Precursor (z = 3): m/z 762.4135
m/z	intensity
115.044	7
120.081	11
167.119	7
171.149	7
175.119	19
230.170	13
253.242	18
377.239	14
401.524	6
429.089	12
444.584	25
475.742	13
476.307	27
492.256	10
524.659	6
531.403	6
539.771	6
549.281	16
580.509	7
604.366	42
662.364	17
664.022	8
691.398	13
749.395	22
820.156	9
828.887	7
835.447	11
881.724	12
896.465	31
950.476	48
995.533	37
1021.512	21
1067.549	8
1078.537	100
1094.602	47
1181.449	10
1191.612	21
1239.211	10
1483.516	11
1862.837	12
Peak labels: imm. F = 120.081, y1 = 175.119, intact tag = 230.170, b1 = 377.239, b2 = 476.307, y4 = 492.256, y5 = 549.281, b3 = 604.366, y6 = 662.364, b4 = 691.398, y7 = 749.395, b6 = 835.447, y8 = 896.465, b7 = 950.476, y9 = 995.533, b8 = 1021.512, b9 = 1078.537, y10 = 1094.602, b10 = 1191.612
Best match: (tmt)-FVQSSGDAGIVVFSLGSMVR
Certainty: confident
Modified residues: a TMT 6/10/11-plex tag on the N-terminus | Molecular formula: C99[13C]4H166N25[15N]O30S | Mass error: +4.3 ppm | Explained intensity: 72% | Bonds covered: 16 of 19 | Organism: Cyprinodon variegatus

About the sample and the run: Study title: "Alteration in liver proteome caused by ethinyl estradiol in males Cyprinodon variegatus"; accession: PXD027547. Species of origin: Cyprinodon variegatus. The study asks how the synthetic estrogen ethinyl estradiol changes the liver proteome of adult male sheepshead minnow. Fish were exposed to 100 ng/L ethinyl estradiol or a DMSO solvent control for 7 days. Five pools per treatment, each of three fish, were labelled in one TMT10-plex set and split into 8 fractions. The sample: run type: fraction series; material: liver; sex: male; TMT mix: 5 ethinyl estradiol 100 ng/L pools and 5 solvent control (DMSO) pools; time: 7 days exposure. Digestion: trypsin. Analysis was carried out on LTQ Orbitrap Elite.